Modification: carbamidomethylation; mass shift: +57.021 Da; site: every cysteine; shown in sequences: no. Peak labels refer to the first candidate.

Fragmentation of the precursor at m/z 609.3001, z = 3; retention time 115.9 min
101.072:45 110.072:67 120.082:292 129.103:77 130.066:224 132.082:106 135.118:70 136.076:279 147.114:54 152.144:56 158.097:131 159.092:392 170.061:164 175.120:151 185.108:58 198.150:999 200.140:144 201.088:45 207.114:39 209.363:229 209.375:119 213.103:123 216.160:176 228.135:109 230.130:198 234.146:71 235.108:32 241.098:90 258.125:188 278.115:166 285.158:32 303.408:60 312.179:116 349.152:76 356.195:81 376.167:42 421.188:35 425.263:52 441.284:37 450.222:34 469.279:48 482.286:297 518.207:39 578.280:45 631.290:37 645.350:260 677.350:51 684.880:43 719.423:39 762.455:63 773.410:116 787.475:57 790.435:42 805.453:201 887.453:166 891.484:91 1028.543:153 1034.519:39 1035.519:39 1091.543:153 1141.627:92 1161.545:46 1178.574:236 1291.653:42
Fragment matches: 175.12 (y1) | 312.18 (y2) | 425.26 (y3) | 482.29 (y4) | 645.35 (y5) | 773.41 (y6) | 887.45 (y7) | 1034.52 (y8) | 1091.54 (y9) | 1178.57 (y10) | 1291.65 (y11) | 258.13 (b2) | 421.19 (b3) | 1161.55 (y10-NH3) | 518.21 (b4-NH3) | 631.29 (b5-NH3) | 230.13 (a2) | 200.14 (int. NL-CO) | 207.11 (int. AY-CO) | 228.14 (int. NL) | 235.11 (int. AY) | 278.12 (int. YN) | 349.15 (int. AYN) | 101.07 (Imm-Q) | 110.07 (Imm-H) | 120.08 (Imm-F) | 136.08 (Imm-Y) | 159.09 (Imm-W) | 1035.52 (y8 isotope)
Assignment: WAYNLSGFNQYGLHR
Probability: 99%
Molecular formula: C85H116N24O22
Precursor mass error: +4.9 ppm
Share of listed intensity explained: 49%
Bond coverage: 13 of 14
Source protein: Cytochrome b-c1 complex subunit 7 (UQCR-14, Q9VXI6)

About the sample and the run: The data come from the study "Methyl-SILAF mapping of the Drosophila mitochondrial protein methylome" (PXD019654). Sample from Drosophila melanogaster. The peptides result from digestion with trypsin. Spectra were acquired by HCD fragmentation.